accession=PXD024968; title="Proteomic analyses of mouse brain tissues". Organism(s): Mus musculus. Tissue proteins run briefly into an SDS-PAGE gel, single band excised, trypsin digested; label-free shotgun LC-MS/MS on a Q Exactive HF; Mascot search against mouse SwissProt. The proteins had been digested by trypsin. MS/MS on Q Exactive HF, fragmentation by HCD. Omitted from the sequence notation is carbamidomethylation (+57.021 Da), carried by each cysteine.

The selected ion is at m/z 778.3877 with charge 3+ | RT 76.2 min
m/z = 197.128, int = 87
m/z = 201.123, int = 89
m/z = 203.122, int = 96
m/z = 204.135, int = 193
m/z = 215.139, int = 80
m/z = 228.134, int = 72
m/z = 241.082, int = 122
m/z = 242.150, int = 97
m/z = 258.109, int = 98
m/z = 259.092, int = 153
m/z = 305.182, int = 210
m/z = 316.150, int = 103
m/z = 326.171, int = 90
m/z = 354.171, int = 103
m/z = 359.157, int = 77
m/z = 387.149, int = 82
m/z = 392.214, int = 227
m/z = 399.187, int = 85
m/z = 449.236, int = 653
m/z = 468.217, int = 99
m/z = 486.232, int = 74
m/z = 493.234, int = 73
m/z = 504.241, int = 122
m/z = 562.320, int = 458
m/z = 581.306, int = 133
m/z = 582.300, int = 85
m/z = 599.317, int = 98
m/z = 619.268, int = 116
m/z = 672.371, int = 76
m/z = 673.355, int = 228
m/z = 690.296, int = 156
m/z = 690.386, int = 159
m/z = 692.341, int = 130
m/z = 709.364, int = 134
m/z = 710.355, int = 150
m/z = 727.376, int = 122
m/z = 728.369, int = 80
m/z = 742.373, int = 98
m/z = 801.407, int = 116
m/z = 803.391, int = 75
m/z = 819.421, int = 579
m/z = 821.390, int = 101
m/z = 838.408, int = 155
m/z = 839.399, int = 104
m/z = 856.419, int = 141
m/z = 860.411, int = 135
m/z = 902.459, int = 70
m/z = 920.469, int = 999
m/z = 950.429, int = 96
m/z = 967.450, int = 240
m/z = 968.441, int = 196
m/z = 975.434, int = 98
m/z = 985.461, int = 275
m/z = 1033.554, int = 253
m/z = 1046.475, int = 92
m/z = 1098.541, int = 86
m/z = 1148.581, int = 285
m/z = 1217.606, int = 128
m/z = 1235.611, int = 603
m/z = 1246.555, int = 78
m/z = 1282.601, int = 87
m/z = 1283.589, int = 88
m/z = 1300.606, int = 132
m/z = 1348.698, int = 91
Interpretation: ENKNLQEEISDLTEQLGSTGK
P(correct): 99%
Monoisotopic mass: 2332.1394 Da; Share of listed intensity explained: 81%; Cleavages seen: 16 of 20; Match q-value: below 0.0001; Protein: Myosin-7 (Myh7, Q91Z83); Order not shown by the fragments: E1-N4, G20-K21
Fragment assignments:
m/z = 197.128, int = 87, label = internal-LT-H2O
m/z = 201.123, int = 89, label = internal-IS
m/z = 203.122, int = 96, label = n/a
m/z = 204.135, int = 193, label = y2
m/z = 215.139, int = 80, label = internal-LT
m/z = 228.134, int = 72, label = internal-NL
m/z = 241.082, int = 122, label = internal-EE-H2O
m/z = 242.150, int = 97, label = internal-LQ
m/z = 258.109, int = 98, label = internal-QE
m/z = 259.092, int = 153, label = internal-EE
m/z = 305.182, int = 210, label = y3
m/z = 316.150, int = 103, label = internal-ISD
m/z = 326.171, int = 90, label = n/a
m/z = 354.171, int = 103, label = n/a
m/z = 359.157, int = 77, label = internal-TEQ
m/z = 387.149, int = 82, label = internal-QEE
m/z = 392.214, int = 227, label = y4
m/z = 399.187, int = 85, label = n/a
m/z = 449.236, int = 653, label = y5
m/z = 468.217, int = 99, label = b4-H2O
m/z = 486.232, int = 74, label = b4
m/z = 493.234, int = 73, label = b8++
m/z = 504.241, int = 122, label = n/a
m/z = 562.320, int = 458, label = y6
m/z = 581.306, int = 133, label = b5-H2O
m/z = 582.300, int = 85, label = n/a
m/z = 599.317, int = 98, label = b5
m/z = 619.268, int = 116, label = n/a
m/z = 672.371, int = 76, label = y7-H2O
m/z = 673.355, int = 228, label = y7-NH3
m/z = 690.296, int = 156, label = n/a
m/z = 690.386, int = 159, label = y7
m/z = 692.341, int = 130, label = n/a
m/z = 709.364, int = 134, label = b6-H2O
m/z = 710.355, int = 150, label = b6-NH3
m/z = 727.376, int = 122, label = b6
m/z = 728.369, int = 80, label = n/a
m/z = 742.373, int = 98, label = n/a
m/z = 801.407, int = 116, label = y8-H2O
m/z = 803.391, int = 75, label = n/a
m/z = 819.421, int = 579, label = y8
m/z = 821.390, int = 101, label = n/a
m/z = 838.408, int = 155, label = b7-H2O
m/z = 839.399, int = 104, label = n/a
m/z = 856.419, int = 141, label = b7
m/z = 860.411, int = 135, label = n/a
m/z = 902.459, int = 70, label = y9-H2O
m/z = 920.469, int = 999, label = y9
m/z = 950.429, int = 96, label = n/a
m/z = 967.450, int = 240, label = b8-H2O
m/z = 968.441, int = 196, label = b8-NH3
m/z = 975.434, int = 98, label = n/a
m/z = 985.461, int = 275, label = b8
m/z = 1033.554, int = 253, label = y10
m/z = 1046.475, int = 92, label = n/a
m/z = 1098.541, int = 86, label = b9
m/z = 1148.581, int = 285, label = y11
m/z = 1217.606, int = 128, label = y12-H2O
m/z = 1235.611, int = 603, label = y12
m/z = 1246.555, int = 78, label = n/a
m/z = 1282.601, int = 87, label = b11-H2O
m/z = 1283.589, int = 88, label = n/a
m/z = 1300.606, int = 132, label = b11
m/z = 1348.698, int = 91, label = y13